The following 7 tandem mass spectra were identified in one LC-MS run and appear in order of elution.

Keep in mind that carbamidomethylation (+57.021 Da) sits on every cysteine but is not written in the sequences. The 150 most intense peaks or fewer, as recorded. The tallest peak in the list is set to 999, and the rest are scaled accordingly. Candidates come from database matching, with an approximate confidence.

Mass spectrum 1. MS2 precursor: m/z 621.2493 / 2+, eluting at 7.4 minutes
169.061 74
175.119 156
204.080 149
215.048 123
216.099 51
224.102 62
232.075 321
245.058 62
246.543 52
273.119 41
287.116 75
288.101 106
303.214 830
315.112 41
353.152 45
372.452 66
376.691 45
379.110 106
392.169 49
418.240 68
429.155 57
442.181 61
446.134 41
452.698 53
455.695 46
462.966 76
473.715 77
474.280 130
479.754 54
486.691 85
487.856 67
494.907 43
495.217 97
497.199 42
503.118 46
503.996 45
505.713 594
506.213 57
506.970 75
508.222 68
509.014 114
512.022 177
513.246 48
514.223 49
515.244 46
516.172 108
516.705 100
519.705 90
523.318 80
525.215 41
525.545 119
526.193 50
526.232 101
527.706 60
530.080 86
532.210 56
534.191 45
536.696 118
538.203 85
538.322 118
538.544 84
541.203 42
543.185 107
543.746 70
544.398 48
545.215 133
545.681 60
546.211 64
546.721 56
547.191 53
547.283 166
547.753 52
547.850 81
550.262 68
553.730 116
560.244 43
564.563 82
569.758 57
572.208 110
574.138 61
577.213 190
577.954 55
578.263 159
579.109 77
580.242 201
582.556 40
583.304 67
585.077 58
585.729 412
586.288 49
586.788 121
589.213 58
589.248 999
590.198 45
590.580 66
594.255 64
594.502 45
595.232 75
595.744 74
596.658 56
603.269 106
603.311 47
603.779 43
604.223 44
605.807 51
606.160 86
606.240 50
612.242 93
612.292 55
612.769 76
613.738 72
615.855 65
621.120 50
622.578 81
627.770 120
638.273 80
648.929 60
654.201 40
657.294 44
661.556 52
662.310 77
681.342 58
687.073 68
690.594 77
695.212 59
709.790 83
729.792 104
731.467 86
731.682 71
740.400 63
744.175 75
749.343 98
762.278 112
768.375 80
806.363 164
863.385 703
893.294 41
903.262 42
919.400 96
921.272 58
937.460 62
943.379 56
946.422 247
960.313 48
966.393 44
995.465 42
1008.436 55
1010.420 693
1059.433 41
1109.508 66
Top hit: ACM(+15.99)GGSDEDKR (confidence 99%)
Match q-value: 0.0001
Source protein: AP2 domain transcription factor AP2XI-2 (AP2XI2, A0A125YJB8)
Protein positions: 260-270
Order not fixed by the main ion series: none
Identified fragments:
ion	m/z
prec-CH4SO^2+	589.248
y2	303.214
y8	863.385
y9	1010.420
y9^2+	505.713
y10^2+	585.729
b2	232.075
y9-CH4SO	946.422
y10-NH3^2+	577.213
y4	547.283
y7	806.363
y1	175.119
a2	204.080
y10-CH4SO^2+	553.730
b3	379.110
y6	749.343
prec-H2O^2+	612.242
y5	662.310
y9-CH4SO^2+	473.715
y3	418.240
b7	695.212
b9-H2O	921.272
y9^2+ isotope	506.213
b5-CH4SO	429.155
b10^2+	534.191
y9-NH3^2+	497.199
b3-CH4SO	315.112

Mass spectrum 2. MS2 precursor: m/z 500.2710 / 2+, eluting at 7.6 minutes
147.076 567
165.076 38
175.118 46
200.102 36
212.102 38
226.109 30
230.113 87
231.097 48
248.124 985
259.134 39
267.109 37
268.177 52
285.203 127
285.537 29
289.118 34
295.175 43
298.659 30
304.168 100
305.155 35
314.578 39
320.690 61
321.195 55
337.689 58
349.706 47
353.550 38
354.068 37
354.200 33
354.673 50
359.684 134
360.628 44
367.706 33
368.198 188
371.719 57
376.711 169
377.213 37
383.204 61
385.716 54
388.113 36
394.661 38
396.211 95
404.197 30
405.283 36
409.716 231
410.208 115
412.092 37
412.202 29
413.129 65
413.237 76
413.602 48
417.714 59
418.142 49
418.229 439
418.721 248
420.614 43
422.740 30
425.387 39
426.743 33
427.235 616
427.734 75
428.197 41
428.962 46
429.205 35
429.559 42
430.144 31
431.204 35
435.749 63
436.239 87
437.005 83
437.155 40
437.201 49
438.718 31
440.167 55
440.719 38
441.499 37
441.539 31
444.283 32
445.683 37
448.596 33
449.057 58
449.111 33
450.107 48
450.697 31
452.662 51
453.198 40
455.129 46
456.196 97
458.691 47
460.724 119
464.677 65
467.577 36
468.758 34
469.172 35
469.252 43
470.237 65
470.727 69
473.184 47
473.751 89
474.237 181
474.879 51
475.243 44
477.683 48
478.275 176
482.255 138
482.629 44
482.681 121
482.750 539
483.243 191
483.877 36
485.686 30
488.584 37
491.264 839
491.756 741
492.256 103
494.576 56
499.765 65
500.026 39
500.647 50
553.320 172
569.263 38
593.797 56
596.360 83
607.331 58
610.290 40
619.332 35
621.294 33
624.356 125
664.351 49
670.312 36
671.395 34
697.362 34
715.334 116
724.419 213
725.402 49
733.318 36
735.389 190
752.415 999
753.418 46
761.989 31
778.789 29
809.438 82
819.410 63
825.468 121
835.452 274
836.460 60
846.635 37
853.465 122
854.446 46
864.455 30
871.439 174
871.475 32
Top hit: KRGPNAQTQ (confidence 99%)
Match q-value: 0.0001
Source protein: 40S ribosomal protein S30 (RPS30, A0A125YL32)
Protein positions: 51-59
Order not fixed by the main ion series: G3-N5
Identified fragments:
ion	m/z
b7	752.415
y2	248.124
prec-H2O^2+	491.264
prec-NH3^2+	491.756
b8^2+	427.235
y1	147.076
b8-H2O^2+	418.229
b8-H2O	835.452
b8-NH3^2+	418.721
a7	724.419
b7-NH3	735.389
b7-NH3^2+	368.198
y8	871.439
b5	553.320
b7^2+	376.711
b2	285.203
b6	624.356
b8	853.465
a8	825.468
y7	715.334
prec-NH3^2+ isotope	492.256
b6-NH3^2+	304.168
y2-H2O	230.113
a6	596.360
b8^2+ isotope	427.734
b8-H2O isotope	836.460
b6-NH3	607.331
b2-NH3	268.177
y2-NH3	231.097
b7 isotope	753.418
int. PN	212.102
b7^2+ isotope	377.213
int. AQ	200.102
b7-H2O^2+	367.706

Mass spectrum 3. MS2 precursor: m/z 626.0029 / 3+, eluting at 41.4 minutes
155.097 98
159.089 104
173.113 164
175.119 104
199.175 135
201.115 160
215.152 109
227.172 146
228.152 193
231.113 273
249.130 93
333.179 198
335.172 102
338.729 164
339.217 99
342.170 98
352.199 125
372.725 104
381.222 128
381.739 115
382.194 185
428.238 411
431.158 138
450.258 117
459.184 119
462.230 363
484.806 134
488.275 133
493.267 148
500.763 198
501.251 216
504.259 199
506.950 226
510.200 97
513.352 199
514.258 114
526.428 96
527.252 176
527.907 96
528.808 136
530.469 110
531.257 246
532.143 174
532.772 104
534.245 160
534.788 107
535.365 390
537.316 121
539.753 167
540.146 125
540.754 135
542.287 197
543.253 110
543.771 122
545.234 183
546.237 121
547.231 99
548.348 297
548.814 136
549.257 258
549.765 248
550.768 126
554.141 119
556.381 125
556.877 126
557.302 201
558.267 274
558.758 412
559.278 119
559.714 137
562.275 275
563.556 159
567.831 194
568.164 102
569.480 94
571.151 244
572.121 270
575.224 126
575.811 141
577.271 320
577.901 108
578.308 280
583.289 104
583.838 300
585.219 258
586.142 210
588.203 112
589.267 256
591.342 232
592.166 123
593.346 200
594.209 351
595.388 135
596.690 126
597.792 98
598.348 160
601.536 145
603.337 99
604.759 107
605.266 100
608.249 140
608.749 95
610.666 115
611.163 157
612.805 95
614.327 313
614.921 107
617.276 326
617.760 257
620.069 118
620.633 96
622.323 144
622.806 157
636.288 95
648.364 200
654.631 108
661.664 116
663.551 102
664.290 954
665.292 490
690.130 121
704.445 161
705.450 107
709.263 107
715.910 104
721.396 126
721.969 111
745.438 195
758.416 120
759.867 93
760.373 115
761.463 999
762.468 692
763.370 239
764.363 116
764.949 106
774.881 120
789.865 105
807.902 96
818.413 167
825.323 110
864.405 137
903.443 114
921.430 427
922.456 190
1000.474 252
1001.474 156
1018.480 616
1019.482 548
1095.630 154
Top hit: LILHNIGPPGTVSDEGTR (confidence 99%)
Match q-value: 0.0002
Source protein: RTR1-type domain-containing protein (TGME49_255740, S8F3E3)
Protein positions: 171-188
Order not fixed by the main ion series: L3-I6, T11-V12, S13-D14, E15-T17
Identified fragments:
ion	m/z
b7	761.463
y6	664.290
b7 isotope	762.468
y10	1018.480
y10 isotope	1019.482
y6 isotope	665.292
y9	921.430
y4	462.230
y11^2+	558.267
y11-H2O^2+	549.257
y10-H2O	1000.474
y11-NH3^2+	549.765
b6	704.445
b12-NH3^2+	598.348
y10-H2O isotope	1001.474
b11-H2O	1095.630
b2	227.172
y8	864.405
b11-NH3^2+	548.814
y15-H2O^2+ isotope	760.373
b6 isotope	705.450
y1	175.119
b7-NH3^2+	372.725
y15-H2O^2+	759.867

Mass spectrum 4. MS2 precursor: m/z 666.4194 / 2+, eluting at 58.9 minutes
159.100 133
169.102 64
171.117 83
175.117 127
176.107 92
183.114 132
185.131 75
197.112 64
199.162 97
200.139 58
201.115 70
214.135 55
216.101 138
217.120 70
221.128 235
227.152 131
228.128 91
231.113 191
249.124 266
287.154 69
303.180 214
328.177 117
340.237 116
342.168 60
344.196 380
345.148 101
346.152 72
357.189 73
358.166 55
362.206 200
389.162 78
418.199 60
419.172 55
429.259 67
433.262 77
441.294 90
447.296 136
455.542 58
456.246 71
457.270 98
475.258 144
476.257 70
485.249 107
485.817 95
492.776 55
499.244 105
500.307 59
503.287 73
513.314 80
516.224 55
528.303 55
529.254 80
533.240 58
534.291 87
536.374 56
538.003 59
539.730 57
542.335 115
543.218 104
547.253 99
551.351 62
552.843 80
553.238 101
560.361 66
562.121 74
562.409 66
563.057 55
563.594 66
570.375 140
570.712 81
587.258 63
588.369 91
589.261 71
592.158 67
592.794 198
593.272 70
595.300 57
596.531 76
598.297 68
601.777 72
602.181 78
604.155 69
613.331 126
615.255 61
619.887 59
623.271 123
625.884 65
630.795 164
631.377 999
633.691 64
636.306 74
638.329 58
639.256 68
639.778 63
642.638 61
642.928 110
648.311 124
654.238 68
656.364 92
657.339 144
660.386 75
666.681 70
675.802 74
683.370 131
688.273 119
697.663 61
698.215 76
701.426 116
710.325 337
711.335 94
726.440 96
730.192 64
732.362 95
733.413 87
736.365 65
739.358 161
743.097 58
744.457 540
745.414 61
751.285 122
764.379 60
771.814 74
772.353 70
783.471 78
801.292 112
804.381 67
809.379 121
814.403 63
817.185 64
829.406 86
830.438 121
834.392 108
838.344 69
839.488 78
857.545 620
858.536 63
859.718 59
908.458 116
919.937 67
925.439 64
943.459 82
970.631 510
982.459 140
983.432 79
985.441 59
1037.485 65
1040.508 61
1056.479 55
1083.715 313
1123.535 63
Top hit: FTLLLLPTGTKK (confidence 90%)
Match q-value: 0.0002
Source protein: Proliferation-associated protein 2G4, putative (TGME49_279390, S8GGC0)
Protein positions: 400-411
Order not fixed by the main ion series: F1-T2, P7-K12
Identified fragments:
ion	m/z
y6	631.377
y8	857.545
y7	744.457
y9	970.631
b3-H2O	344.196
y10	1083.715
b2	249.124
a2	221.128
b3	362.206
b2-H2O	231.113
y7-H2O	726.440
y9^2+	485.817
b5	588.369

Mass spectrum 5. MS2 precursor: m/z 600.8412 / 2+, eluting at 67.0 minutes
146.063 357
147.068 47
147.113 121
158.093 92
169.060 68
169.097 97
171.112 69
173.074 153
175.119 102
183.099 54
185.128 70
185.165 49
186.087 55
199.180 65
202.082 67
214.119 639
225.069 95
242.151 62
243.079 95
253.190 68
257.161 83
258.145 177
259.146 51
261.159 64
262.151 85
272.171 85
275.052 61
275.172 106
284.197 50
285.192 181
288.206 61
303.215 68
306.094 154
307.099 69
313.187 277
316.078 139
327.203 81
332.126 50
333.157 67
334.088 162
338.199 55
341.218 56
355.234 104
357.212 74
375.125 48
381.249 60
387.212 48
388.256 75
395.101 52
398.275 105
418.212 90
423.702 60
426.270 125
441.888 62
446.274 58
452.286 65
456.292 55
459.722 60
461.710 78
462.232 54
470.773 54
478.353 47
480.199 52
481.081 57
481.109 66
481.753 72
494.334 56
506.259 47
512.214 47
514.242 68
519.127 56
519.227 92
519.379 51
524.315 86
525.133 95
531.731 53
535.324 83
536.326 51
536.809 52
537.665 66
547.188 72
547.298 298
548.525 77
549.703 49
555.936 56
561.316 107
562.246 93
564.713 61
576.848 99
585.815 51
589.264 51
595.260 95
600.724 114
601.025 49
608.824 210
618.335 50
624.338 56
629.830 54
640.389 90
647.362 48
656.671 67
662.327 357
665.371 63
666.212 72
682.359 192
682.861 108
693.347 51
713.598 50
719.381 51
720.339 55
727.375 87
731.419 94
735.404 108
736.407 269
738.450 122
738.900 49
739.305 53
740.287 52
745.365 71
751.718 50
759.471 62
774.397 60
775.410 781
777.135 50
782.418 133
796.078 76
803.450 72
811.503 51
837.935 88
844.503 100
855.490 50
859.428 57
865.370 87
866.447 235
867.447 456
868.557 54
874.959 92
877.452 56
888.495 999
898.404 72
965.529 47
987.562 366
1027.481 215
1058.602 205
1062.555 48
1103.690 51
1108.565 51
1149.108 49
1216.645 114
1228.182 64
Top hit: AAAVLLDWVSR (confidence 99%)
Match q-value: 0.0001
Source protein: Uncharacterized protein (TGME49_214600, S8G4F0)
Protein positions: 1223-1233
Order not fixed by the main ion series: W8-V9
Identified fragments:
ion	m/z
y7	888.495
y6	775.410
b3	214.119
y8	987.562
y5	662.327
y4	547.298
b4	313.187
y9	1058.602
a4	285.192
b5	426.270
a5	398.275
int. AAVL	355.234
y1	175.119
y1-NH3	158.093
y2	262.151
int. AAV	242.151
int. AVL	284.197

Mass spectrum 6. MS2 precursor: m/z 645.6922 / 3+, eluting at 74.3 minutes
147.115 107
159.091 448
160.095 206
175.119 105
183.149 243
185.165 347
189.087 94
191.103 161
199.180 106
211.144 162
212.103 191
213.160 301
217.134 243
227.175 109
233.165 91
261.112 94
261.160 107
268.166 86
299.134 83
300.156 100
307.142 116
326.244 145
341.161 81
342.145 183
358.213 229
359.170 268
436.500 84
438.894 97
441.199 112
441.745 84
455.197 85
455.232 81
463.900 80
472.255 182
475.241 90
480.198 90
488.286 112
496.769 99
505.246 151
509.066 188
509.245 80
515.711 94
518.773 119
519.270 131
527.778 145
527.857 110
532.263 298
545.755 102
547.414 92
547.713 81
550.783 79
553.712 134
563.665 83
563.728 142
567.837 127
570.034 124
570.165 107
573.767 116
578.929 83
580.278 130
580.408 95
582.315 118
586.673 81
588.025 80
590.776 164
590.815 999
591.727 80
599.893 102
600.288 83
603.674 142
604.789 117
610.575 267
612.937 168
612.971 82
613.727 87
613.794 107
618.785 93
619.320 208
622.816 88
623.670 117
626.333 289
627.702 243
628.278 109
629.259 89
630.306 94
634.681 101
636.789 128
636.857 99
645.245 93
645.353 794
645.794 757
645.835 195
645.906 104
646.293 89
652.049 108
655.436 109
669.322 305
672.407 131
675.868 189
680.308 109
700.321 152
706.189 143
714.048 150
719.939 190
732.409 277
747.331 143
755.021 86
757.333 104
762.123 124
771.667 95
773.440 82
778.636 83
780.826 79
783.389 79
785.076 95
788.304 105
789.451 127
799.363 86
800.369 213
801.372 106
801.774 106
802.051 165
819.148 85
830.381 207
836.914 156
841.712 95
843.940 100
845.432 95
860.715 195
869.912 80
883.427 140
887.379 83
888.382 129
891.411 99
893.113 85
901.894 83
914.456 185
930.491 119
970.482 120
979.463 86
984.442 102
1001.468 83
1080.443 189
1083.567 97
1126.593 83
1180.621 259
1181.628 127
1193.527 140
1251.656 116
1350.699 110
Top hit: NPFLIVAPLSTIHGNWR (confidence 99%)
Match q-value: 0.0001
Source protein: SWI2/SNF2 Brahma-like putative (TGME49_278440, S8GAJ1)
Protein positions: 1269-1285
Order not fixed by the main ion series: N1-P2, S10-I12, N15-W16
Identified fragments:
ion	m/z
y10^2+	590.815
imm. W	159.091
y5	669.322
y4	532.263
y11^2+	626.333
y13^2+	732.409
b3	359.170
y10	1180.621
int. PFL	358.213
b2	212.103
y12^2+	675.868
b3-NH3	342.145
b4	472.255
int. LIV	326.244
y10 isotope	1181.628
y8	970.482
y11	1251.656
y1	175.119
y9	1083.567
y3	475.241
int. VAP	268.166
b4-NH3	455.232
b3-H2O	341.161

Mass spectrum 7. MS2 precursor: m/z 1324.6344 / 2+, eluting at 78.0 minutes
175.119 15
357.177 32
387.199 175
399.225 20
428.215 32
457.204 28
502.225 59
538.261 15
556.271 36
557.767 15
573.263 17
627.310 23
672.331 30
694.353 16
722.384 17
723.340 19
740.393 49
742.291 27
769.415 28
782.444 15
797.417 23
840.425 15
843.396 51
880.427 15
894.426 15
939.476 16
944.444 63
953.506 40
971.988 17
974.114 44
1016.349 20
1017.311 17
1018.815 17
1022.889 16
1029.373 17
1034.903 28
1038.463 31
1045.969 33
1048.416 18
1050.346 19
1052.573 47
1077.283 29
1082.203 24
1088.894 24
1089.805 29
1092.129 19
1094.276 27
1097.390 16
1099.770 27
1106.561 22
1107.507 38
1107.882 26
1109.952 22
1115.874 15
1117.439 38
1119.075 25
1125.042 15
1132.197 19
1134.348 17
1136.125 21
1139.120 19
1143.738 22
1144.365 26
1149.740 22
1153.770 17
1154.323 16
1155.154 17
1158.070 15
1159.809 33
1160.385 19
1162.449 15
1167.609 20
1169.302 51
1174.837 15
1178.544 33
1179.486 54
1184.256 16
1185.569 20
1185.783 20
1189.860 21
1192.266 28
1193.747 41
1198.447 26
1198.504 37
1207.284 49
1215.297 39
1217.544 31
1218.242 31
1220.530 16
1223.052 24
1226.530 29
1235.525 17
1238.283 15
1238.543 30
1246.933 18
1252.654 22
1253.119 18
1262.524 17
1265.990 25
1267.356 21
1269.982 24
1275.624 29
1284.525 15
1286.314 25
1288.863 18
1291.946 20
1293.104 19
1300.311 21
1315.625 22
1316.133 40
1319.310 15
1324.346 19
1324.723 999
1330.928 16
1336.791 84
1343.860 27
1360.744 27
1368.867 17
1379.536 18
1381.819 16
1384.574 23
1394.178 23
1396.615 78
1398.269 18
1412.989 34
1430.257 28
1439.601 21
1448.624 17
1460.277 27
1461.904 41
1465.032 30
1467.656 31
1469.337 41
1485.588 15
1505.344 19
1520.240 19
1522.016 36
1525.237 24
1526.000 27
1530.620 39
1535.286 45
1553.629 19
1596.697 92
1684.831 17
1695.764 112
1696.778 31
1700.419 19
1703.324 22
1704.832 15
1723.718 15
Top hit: LGIDAAGAAGGVVEAAM(+15.99)AYTGNVADPDR (confidence 99%)
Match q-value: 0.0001
Source protein: pyruvate carboxylase (TGME49_284190, S8F846)
Protein positions: 902-929
Order not fixed by the main ion series: L1-D4, A5-A9, G11-V12, A16-M17, G21-N22, P26-D27
Identified fragments:
ion	m/z
y3	387.199
y16	1695.764
y15	1596.697
y13	1396.615
y9	944.444
y4	502.225
y8	843.396
b9	740.393
b13	1052.573
b12	953.506
prec-NH3^2+	1316.133
y10	1107.507
y22-NH3^2+	1045.969
y11	1178.544
int. GIDA	357.177
y16 isotope	1696.778
y14	1467.656
y6	672.331
b10	797.417
prec-H2O^2+	1315.625
b15	1252.654
b4	399.225
y5	573.263
b9-H2O	722.384
y1	175.119
b19	1704.832

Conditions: The sample comes from Toxoplasma gondii ME49. Biotinylated proteins enriched on streptavidin magnetic beads, separated by SDS-PAGE, in-gel reduced, alkylated and trypsin-digested; peptides analysed by LC-MS/MS on Orbitrap Astral and Orbitrap Eclipse. The sample: extract: streptavidin enrichment of biotinylated proteins, in-gel tryptic digest. The proteins underwent trypsin digestion.